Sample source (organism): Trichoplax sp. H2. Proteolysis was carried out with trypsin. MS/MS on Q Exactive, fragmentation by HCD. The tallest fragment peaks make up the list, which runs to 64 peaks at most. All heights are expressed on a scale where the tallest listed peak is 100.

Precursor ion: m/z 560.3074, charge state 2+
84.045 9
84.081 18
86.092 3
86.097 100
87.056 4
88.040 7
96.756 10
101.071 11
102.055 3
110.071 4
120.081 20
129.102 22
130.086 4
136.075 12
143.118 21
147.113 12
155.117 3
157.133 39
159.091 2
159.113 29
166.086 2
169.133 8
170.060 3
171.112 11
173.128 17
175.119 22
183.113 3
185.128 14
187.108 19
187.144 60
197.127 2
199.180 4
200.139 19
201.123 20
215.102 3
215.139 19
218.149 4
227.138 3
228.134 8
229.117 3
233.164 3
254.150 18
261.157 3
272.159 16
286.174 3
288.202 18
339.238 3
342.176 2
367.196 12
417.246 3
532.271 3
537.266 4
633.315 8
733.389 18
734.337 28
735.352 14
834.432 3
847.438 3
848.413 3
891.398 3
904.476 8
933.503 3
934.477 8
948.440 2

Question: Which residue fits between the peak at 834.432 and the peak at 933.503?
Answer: The gap amounts to 99.071; the matching residue is valine (V) at residue mass 99.068.

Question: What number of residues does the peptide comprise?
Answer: The peptide has 11 residues.

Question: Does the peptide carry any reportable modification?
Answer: No, none to report.

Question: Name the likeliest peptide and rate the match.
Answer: SVVTPVGDAFK
Posterior probability: 0.98

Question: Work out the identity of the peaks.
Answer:
mz,ion
84.08,immonium K-NH3
88.04,immonium D
120.08,immonium F
129.10,y1-H2O+
130.09,y1-NH3+
147.11,y1+
159.11,a2+
187.11,b2+
286.17,b3+
367.20,y7++
537.27,y5+
733.39,y7+
834.43,y8+
933.50,y9+

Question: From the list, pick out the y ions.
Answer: y1, y5, y7, y8 and y9.